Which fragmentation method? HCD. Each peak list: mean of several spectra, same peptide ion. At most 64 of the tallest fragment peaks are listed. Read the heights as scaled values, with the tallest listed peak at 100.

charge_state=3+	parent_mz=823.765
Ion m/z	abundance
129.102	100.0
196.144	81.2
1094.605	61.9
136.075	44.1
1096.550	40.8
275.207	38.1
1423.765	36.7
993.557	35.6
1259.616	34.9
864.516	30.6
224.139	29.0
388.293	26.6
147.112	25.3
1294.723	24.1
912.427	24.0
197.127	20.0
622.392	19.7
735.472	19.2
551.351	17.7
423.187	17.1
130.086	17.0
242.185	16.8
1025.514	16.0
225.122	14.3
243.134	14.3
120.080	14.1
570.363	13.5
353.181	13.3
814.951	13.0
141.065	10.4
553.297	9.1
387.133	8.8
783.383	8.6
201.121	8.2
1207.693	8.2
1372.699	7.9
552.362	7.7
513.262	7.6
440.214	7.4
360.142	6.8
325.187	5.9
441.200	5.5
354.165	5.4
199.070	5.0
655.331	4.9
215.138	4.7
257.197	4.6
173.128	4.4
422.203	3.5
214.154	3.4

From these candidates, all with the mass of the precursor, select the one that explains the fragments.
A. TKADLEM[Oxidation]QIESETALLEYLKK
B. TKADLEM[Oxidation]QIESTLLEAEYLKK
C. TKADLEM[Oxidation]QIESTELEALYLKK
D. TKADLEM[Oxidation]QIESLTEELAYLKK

Final answer: D, TKADLEM[Oxidation]QIESLTEELAYLKK.

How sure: 99%
Fragment matches:
y1 +K	147.112
y2 +K	275.207
y3 +L	388.293
y4 +Y	551.351
y5 +A	622.392
y6 +L	735.472
y7 +E	864.516
y8 +E	993.557
y9 +T	1094.605
y10 +L	1207.693
y11 +S	1294.723
y12 +E	1423.765
y1-H2O	129.102
y1-NH3	130.086
y2-H2O	257.197
int(SL-CO)	173.128
int(LT-H2O)	197.127
int(SL)	201.121
int(LT)	215.138
int(LE-H2O)	225.122
int(LK)	242.185
int(LE)	243.134
int(TEE)	360.142
Imm-Y	136.075
y4 13C	552.362